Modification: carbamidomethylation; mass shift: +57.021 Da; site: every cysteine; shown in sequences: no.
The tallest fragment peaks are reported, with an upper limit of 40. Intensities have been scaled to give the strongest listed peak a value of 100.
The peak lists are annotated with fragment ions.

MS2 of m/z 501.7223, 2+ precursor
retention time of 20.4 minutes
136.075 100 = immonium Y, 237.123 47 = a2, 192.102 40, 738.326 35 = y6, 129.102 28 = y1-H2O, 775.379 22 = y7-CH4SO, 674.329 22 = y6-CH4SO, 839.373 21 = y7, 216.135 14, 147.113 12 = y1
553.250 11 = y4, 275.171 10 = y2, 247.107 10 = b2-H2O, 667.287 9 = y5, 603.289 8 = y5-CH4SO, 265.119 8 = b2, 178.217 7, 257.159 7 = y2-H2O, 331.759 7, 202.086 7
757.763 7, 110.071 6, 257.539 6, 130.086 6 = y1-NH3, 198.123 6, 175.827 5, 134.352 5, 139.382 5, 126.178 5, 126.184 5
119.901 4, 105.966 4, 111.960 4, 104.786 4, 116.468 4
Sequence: YTANMM(+15.99)QK (uncertain); else YTANM(+15.99)MQK (uncertain)
Same sequence; the site is what is uncertain.
Observed mass: 1001.430 Da

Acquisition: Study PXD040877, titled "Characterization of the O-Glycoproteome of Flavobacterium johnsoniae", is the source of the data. Organism(s): Flavobacterium johnsoniae UW101. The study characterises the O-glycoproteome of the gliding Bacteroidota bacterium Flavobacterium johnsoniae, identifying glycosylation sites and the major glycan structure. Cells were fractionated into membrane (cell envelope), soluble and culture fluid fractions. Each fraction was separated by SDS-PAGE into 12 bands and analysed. Sample conditions: strain: UW101; extract: SDS-PAGE gel bands, trypsin digest. The protein sample was treated with trypsin for digestion. The measurements were made on Orbitrap Fusion Lumos.